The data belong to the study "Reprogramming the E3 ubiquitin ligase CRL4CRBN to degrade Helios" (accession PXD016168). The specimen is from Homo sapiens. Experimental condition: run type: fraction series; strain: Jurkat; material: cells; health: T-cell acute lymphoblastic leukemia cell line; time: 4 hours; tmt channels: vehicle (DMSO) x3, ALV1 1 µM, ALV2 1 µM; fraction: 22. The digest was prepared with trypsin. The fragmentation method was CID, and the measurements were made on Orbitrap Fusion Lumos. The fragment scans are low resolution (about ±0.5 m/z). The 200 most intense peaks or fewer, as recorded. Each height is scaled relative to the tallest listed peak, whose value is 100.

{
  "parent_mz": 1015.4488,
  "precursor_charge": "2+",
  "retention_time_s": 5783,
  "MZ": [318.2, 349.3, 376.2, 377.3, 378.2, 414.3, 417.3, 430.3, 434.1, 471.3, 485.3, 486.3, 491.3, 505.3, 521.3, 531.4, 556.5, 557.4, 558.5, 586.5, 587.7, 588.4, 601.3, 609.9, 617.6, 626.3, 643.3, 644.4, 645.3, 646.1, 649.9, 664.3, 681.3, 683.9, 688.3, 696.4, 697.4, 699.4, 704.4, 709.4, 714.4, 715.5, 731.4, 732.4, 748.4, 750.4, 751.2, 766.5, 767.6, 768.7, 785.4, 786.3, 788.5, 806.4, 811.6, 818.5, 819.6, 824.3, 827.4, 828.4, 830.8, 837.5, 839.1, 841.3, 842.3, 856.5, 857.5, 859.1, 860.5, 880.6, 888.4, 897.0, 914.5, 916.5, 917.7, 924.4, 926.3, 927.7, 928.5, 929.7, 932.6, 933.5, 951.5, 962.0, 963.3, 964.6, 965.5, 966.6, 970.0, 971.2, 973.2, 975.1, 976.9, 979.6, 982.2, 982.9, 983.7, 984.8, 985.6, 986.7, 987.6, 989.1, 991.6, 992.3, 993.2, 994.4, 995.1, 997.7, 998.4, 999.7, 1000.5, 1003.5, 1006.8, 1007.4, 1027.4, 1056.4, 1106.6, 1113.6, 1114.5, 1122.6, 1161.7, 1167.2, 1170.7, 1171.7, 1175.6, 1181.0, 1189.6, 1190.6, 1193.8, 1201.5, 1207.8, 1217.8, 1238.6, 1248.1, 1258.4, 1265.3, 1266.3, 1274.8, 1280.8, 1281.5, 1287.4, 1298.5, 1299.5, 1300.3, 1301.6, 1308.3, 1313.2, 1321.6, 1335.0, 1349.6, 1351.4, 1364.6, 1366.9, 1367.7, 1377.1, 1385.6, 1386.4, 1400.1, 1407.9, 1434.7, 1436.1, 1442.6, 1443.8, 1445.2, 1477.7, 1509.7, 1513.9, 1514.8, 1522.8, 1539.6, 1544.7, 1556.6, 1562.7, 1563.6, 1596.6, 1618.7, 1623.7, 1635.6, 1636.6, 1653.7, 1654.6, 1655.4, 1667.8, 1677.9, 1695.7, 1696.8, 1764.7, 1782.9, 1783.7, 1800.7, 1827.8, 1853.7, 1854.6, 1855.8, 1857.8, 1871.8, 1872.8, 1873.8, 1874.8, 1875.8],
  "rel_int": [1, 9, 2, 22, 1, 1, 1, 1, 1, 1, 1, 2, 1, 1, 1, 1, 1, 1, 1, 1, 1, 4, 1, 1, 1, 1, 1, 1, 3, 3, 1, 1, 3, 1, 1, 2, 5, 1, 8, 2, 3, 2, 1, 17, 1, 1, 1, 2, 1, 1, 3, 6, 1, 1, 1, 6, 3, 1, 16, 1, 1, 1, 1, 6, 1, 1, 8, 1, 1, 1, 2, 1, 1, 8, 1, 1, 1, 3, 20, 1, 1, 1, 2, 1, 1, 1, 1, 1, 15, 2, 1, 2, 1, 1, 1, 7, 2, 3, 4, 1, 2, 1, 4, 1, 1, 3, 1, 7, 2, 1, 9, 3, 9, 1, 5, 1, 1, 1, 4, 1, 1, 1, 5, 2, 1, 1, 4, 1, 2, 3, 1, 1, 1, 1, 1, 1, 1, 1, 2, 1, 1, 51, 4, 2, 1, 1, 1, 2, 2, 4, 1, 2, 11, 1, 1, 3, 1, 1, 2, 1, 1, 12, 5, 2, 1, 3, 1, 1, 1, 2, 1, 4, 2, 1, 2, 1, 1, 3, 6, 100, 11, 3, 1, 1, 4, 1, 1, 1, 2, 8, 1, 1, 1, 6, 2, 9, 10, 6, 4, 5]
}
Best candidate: [+229.1629]-FPNGSPSSWC[+57.0215]C[+57.0215]SVC[+57.0215]R 0.99
PTMs: a TMT 6/10/11-plex tag on the N-terminus, carbamidomethylation on C10, carbamidomethylation on C11 and carbamidomethylation on C14
Share of listed intensity explained: 53%
Backbone bonds with an ion: 13 of 14
Protein match: Ubiquitin carboxyl-terminal hydrolase 3 (USP3, Q9Y6I4)
Order taken from the database: S12-V13
Assignments: 349.3 (a1) | 377.3 (b1) | 378.2 (b1 M+1) | 588.4 (b3) | 645.3 (b4) | 681.3 (y5) | 704.4 (a5) | 714.4 (b5-H2O) | 732.4 (b5) | 827.4 (y14(2+)) | 841.3 (y6) | 842.3 (y6 M+1) | 916.5 (b7) | 985.6 (b8-H2O) | 986.7 (b8-H2O M+1) | 1003.5 (b8) | 1006.8 (precursor-H2O(2+)) | 1027.4 (y7) | 1114.5 (y8) | 1189.6 (b9) | 1190.6 (b9 M+1) | 1201.5 (y9) | 1298.5 (y10) | 1299.5 (y10 M+1) | 1349.6 (b10) | 1385.6 (y11) | 1442.6 (y12) | 1443.8 (y12 M+1) | 1509.7 (b11) | 1556.6 (y13) | 1635.6 (y14-H2O) | 1636.6 (y14-NH3) | 1653.7 (y14) | 1654.6 (y14 M+1) | 1695.7 (b13) | 1696.8 (b13 M+1) | 1855.8 (b14)